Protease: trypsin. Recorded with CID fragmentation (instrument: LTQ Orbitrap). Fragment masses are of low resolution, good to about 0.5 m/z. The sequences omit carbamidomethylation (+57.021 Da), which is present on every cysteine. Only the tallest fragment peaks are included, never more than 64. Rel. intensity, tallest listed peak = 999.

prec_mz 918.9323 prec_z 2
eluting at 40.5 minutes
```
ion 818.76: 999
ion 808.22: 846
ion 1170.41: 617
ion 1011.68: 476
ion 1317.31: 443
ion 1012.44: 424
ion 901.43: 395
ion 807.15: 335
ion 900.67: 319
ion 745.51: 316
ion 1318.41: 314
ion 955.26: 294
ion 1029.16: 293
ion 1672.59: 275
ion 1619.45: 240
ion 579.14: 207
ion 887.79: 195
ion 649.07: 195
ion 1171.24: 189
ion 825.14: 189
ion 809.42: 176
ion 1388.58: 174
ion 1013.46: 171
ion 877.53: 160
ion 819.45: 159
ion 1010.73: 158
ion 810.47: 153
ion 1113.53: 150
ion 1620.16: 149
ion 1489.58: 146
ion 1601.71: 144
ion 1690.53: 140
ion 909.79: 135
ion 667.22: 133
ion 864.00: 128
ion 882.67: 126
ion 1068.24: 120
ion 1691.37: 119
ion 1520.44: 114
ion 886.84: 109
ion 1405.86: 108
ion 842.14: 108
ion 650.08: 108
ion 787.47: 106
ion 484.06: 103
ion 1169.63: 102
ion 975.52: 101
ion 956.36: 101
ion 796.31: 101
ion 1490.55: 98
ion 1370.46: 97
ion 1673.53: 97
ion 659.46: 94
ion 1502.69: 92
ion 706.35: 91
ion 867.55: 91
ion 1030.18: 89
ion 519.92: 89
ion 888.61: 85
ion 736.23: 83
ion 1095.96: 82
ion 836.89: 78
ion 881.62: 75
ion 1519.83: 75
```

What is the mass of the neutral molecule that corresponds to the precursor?
Subtract 1.00728 from the m/z and multiply the result by 2: 1835.850 Da.

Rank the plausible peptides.
SLFTAM(ox)GTGFGGDFDVAK (99%)

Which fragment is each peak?
519.92,b5
579.14,y5
649.07,b6-18
650.08,b6-18 isotope
659.46,y13^2+
667.22,b6
706.35,b7-18
745.51,y15^2+
807.15,b8-18
808.22,y8
809.42,y8 isotope
818.76,y16^2+
825.14,b8
909.79,precursor-18^2+
955.26,y9
956.36,y9 isotope
1029.16,b10
1030.18,b10 isotope
1068.24,b11-18
1113.53,y11
1170.41,y12
1171.24,y12 isotope
1317.31,y13
1318.41,y13 isotope
1370.46,y14-18
1388.58,y14
1489.58,y15
1490.55,y15 isotope
1520.44,b15
1619.45,b16
1672.59,b17-18
1673.53,b17-18 isotope
1690.53,b17
1691.37,b17 isotope

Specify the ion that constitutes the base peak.
The ion at m/z 818.76 is y16^2+, corresponding to the last 16 residues (FTAMGTGFGGDFDVAK), charge 2+.